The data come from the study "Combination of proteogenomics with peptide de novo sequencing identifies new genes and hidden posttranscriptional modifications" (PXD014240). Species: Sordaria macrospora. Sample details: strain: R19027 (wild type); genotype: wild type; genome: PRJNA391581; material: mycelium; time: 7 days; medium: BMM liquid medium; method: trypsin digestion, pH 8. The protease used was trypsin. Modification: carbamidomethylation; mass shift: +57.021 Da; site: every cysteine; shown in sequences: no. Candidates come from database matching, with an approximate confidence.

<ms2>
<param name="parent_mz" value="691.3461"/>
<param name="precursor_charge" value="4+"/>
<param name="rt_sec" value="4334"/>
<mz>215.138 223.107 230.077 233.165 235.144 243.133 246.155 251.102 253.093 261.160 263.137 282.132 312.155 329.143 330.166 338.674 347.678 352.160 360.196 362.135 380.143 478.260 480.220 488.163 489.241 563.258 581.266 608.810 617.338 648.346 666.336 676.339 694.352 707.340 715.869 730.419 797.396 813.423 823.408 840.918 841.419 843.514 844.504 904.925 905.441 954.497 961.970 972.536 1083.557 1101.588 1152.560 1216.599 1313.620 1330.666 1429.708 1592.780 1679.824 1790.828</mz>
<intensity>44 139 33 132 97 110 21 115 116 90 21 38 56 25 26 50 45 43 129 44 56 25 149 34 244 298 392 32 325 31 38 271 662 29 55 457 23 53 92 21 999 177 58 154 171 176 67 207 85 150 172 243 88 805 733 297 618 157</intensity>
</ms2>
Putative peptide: HDVQTLFLESYVNDEEILKENAR (99%)
Formula: C121H188N32O42
Calculated mass: 2761.3559 Da
Precursor error: -0.2 ppm
Bonds covered: 20 of 22
Taxon: Sordaria macrospora
Observed mass: 2761.355 Da
Peaks accounted for: {"internal TL": 215.138, "internal SY-CO": 223.107, "internal ND": 230.077, "internal LF-CO": 233.165, "internal YV-CO": 235.144, "internal LE": 243.133, "y(2)": 246.155, "internal SY": 251.102, "b(2)": 253.093, "internal LF": 261.160, "internal YV": 263.137, "b(5)-H2O 2+": 282.132, "internal LES-H2O": 312.155, "internal VND": 329.143, "internal LES": 330.166, "b(6)-H2O 2+": 338.674, "b(6) 2+": 347.678, "b(3)": 352.160, "y(3)": 360.196, "internal ESY-H2O": 362.135, "internal ESY": 380.143, "y(8)-NH3 2+": 478.260, "b(4)": 480.220, "internal NDEE": 488.163, "y(4)": 489.241, "b(5)-H2O": 563.258, "b(5)": 581.266, "y(10) 2+": 608.810, "y(5)": 617.338, "b(6)-H2O": 676.339, "b(6)": 694.352, "y(6)": 730.419, "a(7)": 813.423, "b(7)-H2O": 823.408, "b(7)": 841.419, "y(7)": 843.514, "y(15) 2+": 904.925, "b(8)": 954.497, "y(8)": 972.536, "b(9)": 1083.557, "y(9)": 1101.588, "b(10)-H2O": 1152.560, "y(10)": 1216.599, "y(11)-NH3": 1313.620, "y(11)": 1330.666, "y(12)": 1429.708, "y(13)": 1592.780, "y(14)": 1679.824, "b(15)": 1790.828}